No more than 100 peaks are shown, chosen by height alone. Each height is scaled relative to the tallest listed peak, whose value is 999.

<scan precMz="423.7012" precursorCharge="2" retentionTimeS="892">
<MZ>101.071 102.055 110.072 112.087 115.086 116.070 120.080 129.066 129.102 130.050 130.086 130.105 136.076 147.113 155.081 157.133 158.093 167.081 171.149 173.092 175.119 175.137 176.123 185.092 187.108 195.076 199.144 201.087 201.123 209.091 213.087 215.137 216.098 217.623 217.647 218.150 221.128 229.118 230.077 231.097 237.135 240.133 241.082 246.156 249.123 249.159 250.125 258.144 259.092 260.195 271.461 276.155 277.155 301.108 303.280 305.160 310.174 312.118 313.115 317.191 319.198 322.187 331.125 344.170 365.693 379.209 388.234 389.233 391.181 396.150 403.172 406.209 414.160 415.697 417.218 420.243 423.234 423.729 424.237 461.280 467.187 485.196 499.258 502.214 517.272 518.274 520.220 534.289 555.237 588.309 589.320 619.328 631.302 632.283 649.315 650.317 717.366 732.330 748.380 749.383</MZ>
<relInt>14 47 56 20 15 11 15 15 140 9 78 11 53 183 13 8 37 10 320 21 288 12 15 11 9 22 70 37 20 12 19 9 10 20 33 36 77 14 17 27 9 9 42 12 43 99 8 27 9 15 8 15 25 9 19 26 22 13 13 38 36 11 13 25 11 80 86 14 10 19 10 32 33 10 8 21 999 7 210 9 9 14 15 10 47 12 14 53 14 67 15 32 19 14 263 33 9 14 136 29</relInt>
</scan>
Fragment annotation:
175.119 y1
246.156 y2
317.191 y3
388.234 y4
517.272 y5
588.309 y6
259.092 b2
158.093 y1-NH3
499.258 y5-H2O
241.082 b2-H2O
312.118 b3-H2O
102.055 a1
231.097 a2
112.087 immonium R-NH3
176.123 y1 iso1
389.233 y4 iso1
518.274 y5 iso1
Potential peptides: {"EEAEAAAR": "99%"}
PTMs: none
Molecular formula: C33H55N11O15
Calculated mass: 845.3879 Da
Precursor error: -0.1 ppm
Intensity explained: 17%
Bonds covered: 6 of 7
Protein match: Neurofilament heavy polypeptide (NEFH, P12036)
Position in protein: 193-200
Protein's organism: Homo sapiens
Observed mass: 845.388 Da
Residues whose order the peaks leave open: none
Probably co-isolated: VVDNTTAK (2+, m/z 424.23): y1 147.113, b2 199.144, y2 218.150, y3 319.198, y4 420.243, y5 534.289, y6 649.315, y7 748.380

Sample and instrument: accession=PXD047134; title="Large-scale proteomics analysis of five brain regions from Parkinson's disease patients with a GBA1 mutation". The specimen is from Homo sapiens. Sample conditions: material: brain tissue; clinical group: idiopathic Parkinson's disease. Digested with trypsin. Fragmentation by HCD; spectra measured on Q Exactive HF.